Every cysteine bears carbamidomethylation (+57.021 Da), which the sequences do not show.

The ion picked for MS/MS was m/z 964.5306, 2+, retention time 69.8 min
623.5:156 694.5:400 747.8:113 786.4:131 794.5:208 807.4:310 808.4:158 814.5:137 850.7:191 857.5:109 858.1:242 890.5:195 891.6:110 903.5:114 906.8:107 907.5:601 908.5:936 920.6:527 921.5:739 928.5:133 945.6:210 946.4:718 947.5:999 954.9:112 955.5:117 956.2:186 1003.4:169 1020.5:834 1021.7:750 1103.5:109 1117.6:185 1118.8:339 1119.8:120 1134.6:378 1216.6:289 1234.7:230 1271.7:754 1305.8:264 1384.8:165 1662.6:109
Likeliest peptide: NVSDQIHLITLANNELK(+6.02) [0.99]
Monoisotopic mass: 1927.0470 Da
Bonds covered: 10 of 16
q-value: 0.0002
Observed mass: 1927.047 Da
Order taken from the database: N1-V2, D4-Q5, N13-K17
Peaks accounted for:
m/z 623.5: y5
m/z 694.5: y6 +A
m/z 807.4: y7 +L
m/z 908.5: y8 +T
m/z 1134.6: y10 +LI
m/z 1271.7: y11 +H
m/z 1384.8: y12 +I
m/z 814.5: y14^2 +DQ
m/z 858.1: y15^2 +S
m/z 794.5: b7
m/z 907.5: b8 +L
m/z 1020.5: b9 +I
m/z 1234.7: b11 +TL
m/z 1305.8: b12 +A
m/z 1216.6: b11-H2O
m/z 890.5: b8-NH3 or y8-H2O
m/z 1003.4: b9-NH3 or y9-H2O
m/z 955.5: precursor-H2O^2
m/z 808.4: y7 13C

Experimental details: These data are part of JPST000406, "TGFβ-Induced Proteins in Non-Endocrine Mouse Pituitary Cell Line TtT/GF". The sample originates from Mus musculus. Protease for the digest: trypsin. Source instrument: LTQ Orbitrap. MS2 resolution: low (0.5 m/z tolerance).